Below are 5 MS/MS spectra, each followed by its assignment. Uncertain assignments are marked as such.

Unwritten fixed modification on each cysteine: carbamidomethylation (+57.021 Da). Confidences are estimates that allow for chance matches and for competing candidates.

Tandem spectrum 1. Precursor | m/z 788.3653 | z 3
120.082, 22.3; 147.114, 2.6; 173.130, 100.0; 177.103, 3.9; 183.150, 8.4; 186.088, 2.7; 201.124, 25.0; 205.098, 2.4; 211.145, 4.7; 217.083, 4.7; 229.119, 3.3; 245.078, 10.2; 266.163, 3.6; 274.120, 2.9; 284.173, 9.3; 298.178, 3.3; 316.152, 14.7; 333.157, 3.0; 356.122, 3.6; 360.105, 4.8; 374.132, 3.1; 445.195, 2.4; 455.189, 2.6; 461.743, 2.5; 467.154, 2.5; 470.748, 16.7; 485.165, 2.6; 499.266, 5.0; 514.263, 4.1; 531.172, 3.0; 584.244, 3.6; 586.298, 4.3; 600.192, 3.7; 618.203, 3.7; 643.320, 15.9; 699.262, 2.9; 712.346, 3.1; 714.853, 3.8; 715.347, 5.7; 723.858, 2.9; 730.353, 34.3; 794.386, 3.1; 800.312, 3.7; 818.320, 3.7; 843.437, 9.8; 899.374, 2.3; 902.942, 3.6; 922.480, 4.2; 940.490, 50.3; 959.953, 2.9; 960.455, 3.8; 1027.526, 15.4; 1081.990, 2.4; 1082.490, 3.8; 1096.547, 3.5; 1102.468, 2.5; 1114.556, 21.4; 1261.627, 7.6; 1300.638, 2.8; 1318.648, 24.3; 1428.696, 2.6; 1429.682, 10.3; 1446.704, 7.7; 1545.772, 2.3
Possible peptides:
1) SLDEN[Deamidated]GNSVQGFSSPLSGSSQHK [0.70]
2) SLDENGN[Deamidated]SVQGFSSPLSGSSQHK [0.25]
The peaks do not settle the modification site.
Peak identities, assuming the first:
120.082, 22.3 = Imm-F; 147.114, 2.6 = y1; 173.130, 100.0 = a2; 177.103, 3.9 = int GF-CO; 183.150, 8.4 = int PL-CO; 186.088, 2.7 = int QG; 201.124, 25.0 = b2; 205.098, 2.4 = int GF; 211.145, 4.7 = int PL; 217.083, 4.7 = int DE-CO; 229.119, 3.3 = int LD; 245.078, 10.2 = int DE; 266.163, 3.6 = y2-H2O; 274.120, 2.9 = n/a; 284.173, 9.3 = y2; 298.178, 3.3 = int SPL; 316.152, 14.7 = b3; 333.157, 3.0 = int QGF; 356.122, 3.6 = n/a; 360.105, 4.8 = int DEN[Deamidated]; 374.132, 3.1 = int N[Deamidated]GNS; 445.195, 2.4 = b4; 455.189, 2.6 = n/a; 461.743, 2.5 = y9-H2O^2; 467.154, 2.5 = n/a; 470.748, 16.7 = y9^2; 485.165, 2.6 = n/a; 499.266, 5.0 = y4; 514.263, 4.1 = y10^2; 531.172, 3.0 = n/a; 584.244, 3.6 = n/a; 586.298, 4.3 = y5; 600.192, 3.7 = n/a; 618.203, 3.7 = n/a; 643.320, 15.9 = y6; 699.262, 2.9 = n/a; 712.346, 3.1 = y7-H2O; 714.853, 3.8 = y14-H2O^2; 715.347, 5.7 = y14-NH3^2; 723.858, 2.9 = y14^2; 730.353, 34.3 = y7; 794.386, 3.1 = n/a; 800.312, 3.7 = b8-H2O; 818.320, 3.7 = b8; 843.437, 9.8 = y8; 899.374, 2.3 = b9-H2O; 902.942, 3.6 = n/a; 922.480, 4.2 = y9-H2O; 940.490, 50.3 = y9; 959.953, 2.9 = y19^2; 960.455, 3.8 = y19^2 isotope; 1027.526, 15.4 = y10; 1081.990, 2.4 = y21^2; 1082.490, 3.8 = y21^2 isotope; 1096.547, 3.5 = y11-H2O; 1102.468, 2.5 = b11; 1114.556, 21.4 = y11; 1261.627, 7.6 = y12; 1300.638, 2.8 = y13-H2O; 1318.648, 24.3 = y13; 1428.696, 2.6 = y14-H2O; 1429.682, 10.3 = y14-NH3; 1446.704, 7.7 = y14; 1545.772, 2.3 = y15

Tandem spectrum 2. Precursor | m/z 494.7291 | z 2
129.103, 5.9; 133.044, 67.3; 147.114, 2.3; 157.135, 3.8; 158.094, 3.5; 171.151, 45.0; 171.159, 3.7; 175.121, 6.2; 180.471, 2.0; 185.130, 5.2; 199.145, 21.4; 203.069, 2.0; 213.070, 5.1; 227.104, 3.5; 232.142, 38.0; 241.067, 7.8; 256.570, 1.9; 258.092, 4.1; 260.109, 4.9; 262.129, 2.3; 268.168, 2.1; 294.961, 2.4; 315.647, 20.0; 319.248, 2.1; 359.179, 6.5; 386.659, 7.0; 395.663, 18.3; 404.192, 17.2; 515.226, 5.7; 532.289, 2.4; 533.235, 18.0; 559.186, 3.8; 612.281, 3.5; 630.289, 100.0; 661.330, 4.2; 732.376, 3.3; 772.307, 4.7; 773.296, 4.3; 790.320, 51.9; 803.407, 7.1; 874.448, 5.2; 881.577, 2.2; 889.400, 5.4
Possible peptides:
1) VVCPEGDGR [0.99]
Peak identities:
129.103, 5.9 = n/a; 133.044, 67.3 = Imm-C(cam); 147.114, 2.3 = n/a; 157.135, 3.8 = n/a; 158.094, 3.5 = y1-NH3; 171.151, 45.0 = a2; 171.159, 3.7 = n/a; 175.121, 6.2 = y1; 180.471, 2.0 = n/a; 185.130, 5.2 = n/a; 199.145, 21.4 = b2; 203.069, 2.0 = n/a; 213.070, 5.1 = n/a; 227.104, 3.5 = int PE; 232.142, 38.0 = y2; 241.067, 7.8 = n/a; 256.570, 1.9 = n/a; 258.092, 4.1 = int CP; 260.109, 4.9 = int VC; 262.129, 2.3 = n/a; 268.168, 2.1 = n/a; 294.961, 2.4 = n/a; 315.647, 20.0 = y6^2; 319.248, 2.1 = n/a; 359.179, 6.5 = b3; 386.659, 7.0 = y7-H2O^2; 395.663, 18.3 = y7^2; 404.192, 17.2 = y4; 515.226, 5.7 = y5-H2O; 532.289, 2.4 = n/a; 533.235, 18.0 = y5; 559.186, 3.8 = n/a; 612.281, 3.5 = y6-H2O; 630.289, 100.0 = y6; 661.330, 4.2 = n/a; 732.376, 3.3 = n/a; 772.307, 4.7 = y7-H2O; 773.296, 4.3 = y7-NH3; 790.320, 51.9 = y7; 803.407, 7.1 = n/a; 874.448, 5.2 = n/a; 881.577, 2.2 = n/a; 889.400, 5.4 = n/a

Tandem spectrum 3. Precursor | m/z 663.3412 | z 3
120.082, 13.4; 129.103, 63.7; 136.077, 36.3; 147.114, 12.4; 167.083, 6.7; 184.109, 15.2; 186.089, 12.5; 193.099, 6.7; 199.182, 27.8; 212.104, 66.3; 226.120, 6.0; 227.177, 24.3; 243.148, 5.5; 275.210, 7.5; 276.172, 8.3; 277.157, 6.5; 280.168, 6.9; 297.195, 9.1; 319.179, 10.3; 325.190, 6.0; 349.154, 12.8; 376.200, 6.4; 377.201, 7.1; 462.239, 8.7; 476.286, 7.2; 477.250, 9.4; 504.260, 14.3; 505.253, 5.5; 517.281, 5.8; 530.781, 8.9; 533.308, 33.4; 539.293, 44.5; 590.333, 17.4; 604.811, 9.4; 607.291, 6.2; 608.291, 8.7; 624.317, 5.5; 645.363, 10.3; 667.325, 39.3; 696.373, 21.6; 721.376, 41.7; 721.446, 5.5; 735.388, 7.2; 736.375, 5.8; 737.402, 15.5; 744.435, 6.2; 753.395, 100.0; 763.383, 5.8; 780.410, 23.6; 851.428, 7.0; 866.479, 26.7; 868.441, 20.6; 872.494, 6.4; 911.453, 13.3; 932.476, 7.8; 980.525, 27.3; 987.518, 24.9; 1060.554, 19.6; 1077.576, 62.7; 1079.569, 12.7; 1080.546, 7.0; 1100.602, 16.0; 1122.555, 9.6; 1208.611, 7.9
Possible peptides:
1) [Carbamyl]-FKGQYLMPNIGYGSNKK [0.90]
Peak identities:
120.082, 13.4 = Imm-F; 129.103, 63.7 = y1-H2O; 136.077, 36.3 = Imm-Y; 147.114, 12.4 = y1; 167.083, 6.7 = n/a; 184.109, 15.2 = int PN-CO; 186.089, 12.5 = int GQ; 193.099, 6.7 = n/a; 199.182, 27.8 = n/a; 212.104, 66.3 = int PN; 226.120, 6.0 = n/a; 227.177, 24.3 = n/a; 243.148, 5.5 = int NK; 275.210, 7.5 = y2; 276.172, 8.3 = n/a; 277.157, 6.5 = int YL; 280.168, 6.9 = n/a; 297.195, 9.1 = n/a; 319.179, 10.3 = b2; 325.190, 6.0 = int PNI; 349.154, 12.8 = int GQY; 376.200, 6.4 = b3; 377.201, 7.1 = y7^2; 462.239, 8.7 = int GQYL; 476.286, 7.2 = y4; 477.250, 9.4 = int KGQY; 504.260, 14.3 = b4; 505.253, 5.5 = int YLMP; 517.281, 5.8 = n/a; 530.781, 8.9 = y10-NH3^2; 533.308, 33.4 = y5; 539.293, 44.5 = y10^2; 590.333, 17.4 = n/a; 604.811, 9.4 = y11^2; 607.291, 6.2 = n/a; 608.291, 8.7 = n/a; 624.317, 5.5 = n/a; 645.363, 10.3 = n/a; 667.325, 39.3 = b5; 696.373, 21.6 = y6; 721.376, 41.7 = n/a; 721.446, 5.5 = n/a; 735.388, 7.2 = y7-H2O; 736.375, 5.8 = y7-NH3; 737.402, 15.5 = n/a; 744.435, 6.2 = n/a; 753.395, 100.0 = y7; 763.383, 5.8 = b6-NH3; 780.410, 23.6 = b6; 851.428, 7.0 = n/a; 866.479, 26.7 = y8; 868.441, 20.6 = n/a; 872.494, 6.4 = n/a; 911.453, 13.3 = b7; 932.476, 7.8 = n/a; 980.525, 27.3 = y9; 987.518, 24.9 = n/a; 1060.554, 19.6 = y10-NH3; 1077.576, 62.7 = y10; 1079.569, 12.7 = n/a; 1080.546, 7.0 = n/a; 1100.602, 16.0 = n/a; 1122.555, 9.6 = b9; 1208.611, 7.9 = y11

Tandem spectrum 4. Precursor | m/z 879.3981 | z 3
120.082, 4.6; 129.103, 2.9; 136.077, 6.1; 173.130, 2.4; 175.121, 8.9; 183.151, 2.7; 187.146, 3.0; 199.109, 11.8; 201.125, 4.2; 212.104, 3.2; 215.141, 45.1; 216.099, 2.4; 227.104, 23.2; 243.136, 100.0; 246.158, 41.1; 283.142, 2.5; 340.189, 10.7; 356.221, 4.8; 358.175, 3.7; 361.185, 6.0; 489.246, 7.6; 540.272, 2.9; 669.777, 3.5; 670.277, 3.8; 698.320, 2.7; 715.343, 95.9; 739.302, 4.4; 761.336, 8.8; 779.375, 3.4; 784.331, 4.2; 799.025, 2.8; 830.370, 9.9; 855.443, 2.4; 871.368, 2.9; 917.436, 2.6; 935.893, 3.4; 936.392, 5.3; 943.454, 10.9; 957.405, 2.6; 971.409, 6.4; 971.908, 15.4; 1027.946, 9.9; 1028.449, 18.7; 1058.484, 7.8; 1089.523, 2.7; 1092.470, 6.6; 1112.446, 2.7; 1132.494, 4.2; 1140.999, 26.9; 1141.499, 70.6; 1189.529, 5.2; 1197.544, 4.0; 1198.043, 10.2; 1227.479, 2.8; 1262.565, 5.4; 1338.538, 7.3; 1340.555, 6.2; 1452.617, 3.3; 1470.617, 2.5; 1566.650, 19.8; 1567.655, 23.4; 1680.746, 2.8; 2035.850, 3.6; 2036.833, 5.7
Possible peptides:
1) IEIPELAEECQLMDLDPEQDAR with a sodium ion in place of a proton (+21.982 Da) (unlocalised) [0.90]
Peak identities:
120.082, 4.6 = n/a; 129.103, 2.9 = n/a; 136.077, 6.1 = n/a; 173.130, 2.4 = n/a; 175.121, 8.9 = y1; 183.151, 2.7 = n/a; 187.146, 3.0 = n/a; 199.109, 11.8 = int PE-CO; 201.125, 4.2 = n/a; 212.104, 3.2 = n/a; 215.141, 45.1 = a2; 216.099, 2.4 = n/a; 227.104, 23.2 = int PE; 243.136, 100.0 = b2; 246.158, 41.1 = y2; 283.142, 2.5 = n/a; 340.189, 10.7 = int EIP; 356.221, 4.8 = b3; 358.175, 3.7 = y6^2; 361.185, 6.0 = y3; 489.246, 7.6 = y4; 540.272, 2.9 = int PELAE; 669.777, 3.5 = n/a; 670.277, 3.8 = n/a; 698.320, 2.7 = y6-NH3; 715.343, 95.9 = y6; 739.302, 4.4 = n/a; 761.336, 8.8 = n/a; 779.375, 3.4 = n/a; 784.331, 4.2 = n/a; 799.025, 2.8 = n/a; 830.370, 9.9 = y7; 855.443, 2.4 = n/a; 871.368, 2.9 = y14^2; 917.436, 2.6 = n/a; 935.893, 3.4 = y15^2; 936.392, 5.3 = y15^2 isotope; 943.454, 10.9 = y8; 957.405, 2.6 = n/a; 971.409, 6.4 = y16^2; 971.908, 15.4 = n/a; 1027.946, 9.9 = y17^2; 1028.449, 18.7 = y17^2 isotope; 1058.484, 7.8 = y9; 1089.523, 2.7 = n/a; 1092.470, 6.6 = y18^2; 1112.446, 2.7 = n/a; 1132.494, 4.2 = y19-NH3^2; 1140.999, 26.9 = y19^2; 1141.499, 70.6 = y19^2 isotope; 1189.529, 5.2 = y10; 1197.544, 4.0 = y20^2; 1198.043, 10.2 = y20^2 isotope; 1227.479, 2.8 = n/a; 1262.565, 5.4 = n/a; 1338.538, 7.3 = n/a; 1340.555, 6.2 = n/a; 1452.617, 3.3 = n/a; 1470.617, 2.5 = n/a; 1566.650, 19.8 = n/a; 1567.655, 23.4 = n/a; 1680.746, 2.8 = n/a; 2035.850, 3.6 = n/a; 2036.833, 5.7 = n/a

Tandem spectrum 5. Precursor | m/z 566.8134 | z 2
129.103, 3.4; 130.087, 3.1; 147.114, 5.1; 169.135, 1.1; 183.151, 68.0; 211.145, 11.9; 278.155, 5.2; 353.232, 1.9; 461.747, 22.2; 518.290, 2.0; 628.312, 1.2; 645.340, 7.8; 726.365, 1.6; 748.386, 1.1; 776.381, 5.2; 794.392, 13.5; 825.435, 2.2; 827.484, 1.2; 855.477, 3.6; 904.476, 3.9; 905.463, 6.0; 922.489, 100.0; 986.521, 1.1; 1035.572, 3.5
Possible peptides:
1) PIPVRYEMK [0.99]
Peak identities:
129.103, 3.4 = y1-H2O; 130.087, 3.1 = y1-NH3; 147.114, 5.1 = y1; 169.135, 1.1 = n/a; 183.151, 68.0 = a2; 211.145, 11.9 = b2; 278.155, 5.2 = y2; 353.232, 1.9 = int PVR; 461.747, 22.2 = y7^2; 518.290, 2.0 = y8^2; 628.312, 1.2 = n/a; 645.340, 7.8 = int PVRYE; 726.365, 1.6 = y5; 748.386, 1.1 = n/a; 776.381, 5.2 = int PVRYEM; 794.392, 13.5 = n/a; 825.435, 2.2 = y6; 827.484, 1.2 = a7; 855.477, 3.6 = b7; 904.476, 3.9 = y7-H2O; 905.463, 6.0 = y7-NH3; 922.489, 100.0 = y7; 986.521, 1.1 = b8; 1035.572, 3.5 = y8

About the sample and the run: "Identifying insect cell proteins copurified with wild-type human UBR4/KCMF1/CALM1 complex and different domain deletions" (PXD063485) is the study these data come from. Organism(s): Trichoplusia ni. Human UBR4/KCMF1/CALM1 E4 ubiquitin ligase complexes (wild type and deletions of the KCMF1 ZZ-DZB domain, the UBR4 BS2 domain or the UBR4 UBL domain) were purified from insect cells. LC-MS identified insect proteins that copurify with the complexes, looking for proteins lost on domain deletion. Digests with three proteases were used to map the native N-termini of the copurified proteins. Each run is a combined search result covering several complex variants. The sample: strain: High Five cells; material: purified recombinant human UBR4/KCMF1/CALM1 complex with copurified insect proteins; extract: HisTrap affinity and size-exclusion purification. Protease: trypsin. Which instrument and fragmentation? Orbitrap Exploris 480 and HCD.